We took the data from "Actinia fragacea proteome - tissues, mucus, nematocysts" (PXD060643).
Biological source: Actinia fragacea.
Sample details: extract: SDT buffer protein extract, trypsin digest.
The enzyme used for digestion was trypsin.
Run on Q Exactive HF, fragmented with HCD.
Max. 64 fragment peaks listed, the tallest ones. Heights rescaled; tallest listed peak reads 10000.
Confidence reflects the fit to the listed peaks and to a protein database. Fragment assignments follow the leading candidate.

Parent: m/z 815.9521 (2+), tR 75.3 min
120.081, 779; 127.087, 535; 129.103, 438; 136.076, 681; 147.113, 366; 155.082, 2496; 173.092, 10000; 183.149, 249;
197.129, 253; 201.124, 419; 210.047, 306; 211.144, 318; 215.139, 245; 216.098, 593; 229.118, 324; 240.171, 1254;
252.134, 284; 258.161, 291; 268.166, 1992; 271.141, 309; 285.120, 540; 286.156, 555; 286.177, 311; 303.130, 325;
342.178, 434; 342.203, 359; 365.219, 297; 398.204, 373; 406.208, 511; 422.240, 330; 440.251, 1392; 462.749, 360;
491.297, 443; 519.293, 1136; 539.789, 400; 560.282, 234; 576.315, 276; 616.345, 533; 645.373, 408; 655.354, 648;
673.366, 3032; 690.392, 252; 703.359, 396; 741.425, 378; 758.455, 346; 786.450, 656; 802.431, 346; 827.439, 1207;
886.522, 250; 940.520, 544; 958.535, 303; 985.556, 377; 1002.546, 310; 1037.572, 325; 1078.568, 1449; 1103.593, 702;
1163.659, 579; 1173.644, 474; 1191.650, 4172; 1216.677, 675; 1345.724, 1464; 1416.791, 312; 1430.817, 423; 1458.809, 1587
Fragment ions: a2 (127.087), b2 (155.082), y2 (173.092), int(LP-CO) (183.149), int(LP) (211.144), b3 (252.134), y3-H2O (268.166), y3 (286.177), int(PPGL) (365.219), b5 (406.208), int(PGLPG) (422.240), y5 (440.251), int(PGPPGL) (519.293), b7 (560.282), a8 (645.373), b8-H2O (655.354), b8 (673.366), b10 (827.439), y11 (958.535), b13 (1078.568), a14 (1163.659), b14-H2O (1173.644), b14 (1191.650), b16 (1345.724), a17 (1430.817), b17 (1458.809)
Interpretation: GPPGPPGLPGPPGLPGLPG - very strong
PTMs: none; Formula: C77H119N19O20; Theoretical neutral mass: 1629.8879 Da; Precursor error: +1.1 ppm; Bonds covered: 10 of 18; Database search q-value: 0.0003; From protein: Collagen alpha-1(IX) chain-like (LOC116296641, A0A6P8I6A9); Measured neutral mass: 1629.890 Da; Termini: one end was not made by the enzyme